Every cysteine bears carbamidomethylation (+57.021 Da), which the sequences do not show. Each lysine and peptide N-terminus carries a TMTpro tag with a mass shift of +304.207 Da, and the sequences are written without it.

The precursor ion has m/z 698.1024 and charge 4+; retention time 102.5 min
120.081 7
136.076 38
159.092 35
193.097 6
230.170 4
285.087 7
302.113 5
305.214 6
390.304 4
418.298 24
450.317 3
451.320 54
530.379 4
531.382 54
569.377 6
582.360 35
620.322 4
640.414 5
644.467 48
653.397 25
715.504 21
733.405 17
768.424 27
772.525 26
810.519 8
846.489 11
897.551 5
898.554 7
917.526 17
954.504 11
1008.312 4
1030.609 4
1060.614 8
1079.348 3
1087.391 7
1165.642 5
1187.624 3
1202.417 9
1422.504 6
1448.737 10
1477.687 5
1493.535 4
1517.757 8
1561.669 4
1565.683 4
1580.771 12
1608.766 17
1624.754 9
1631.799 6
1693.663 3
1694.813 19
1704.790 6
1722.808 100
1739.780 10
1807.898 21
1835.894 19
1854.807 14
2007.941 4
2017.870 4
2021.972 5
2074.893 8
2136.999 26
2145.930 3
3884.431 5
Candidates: unidentified
Neutral mass: 2788.380 Da

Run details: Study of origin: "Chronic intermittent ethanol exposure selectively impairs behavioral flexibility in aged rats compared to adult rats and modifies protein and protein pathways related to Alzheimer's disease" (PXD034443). Derived from Rattus norvegicus. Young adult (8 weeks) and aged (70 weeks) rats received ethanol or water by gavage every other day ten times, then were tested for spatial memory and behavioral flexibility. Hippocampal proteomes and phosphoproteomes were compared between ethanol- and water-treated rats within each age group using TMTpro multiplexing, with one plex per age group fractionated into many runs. Sample details: material: hippocampus; time: aged (70 weeks old at start); tmt mix: ethanol gavage and water gavage rats; fraction: 13. The enzyme used for digestion was trypsin. Instrument | Q Exactive HF.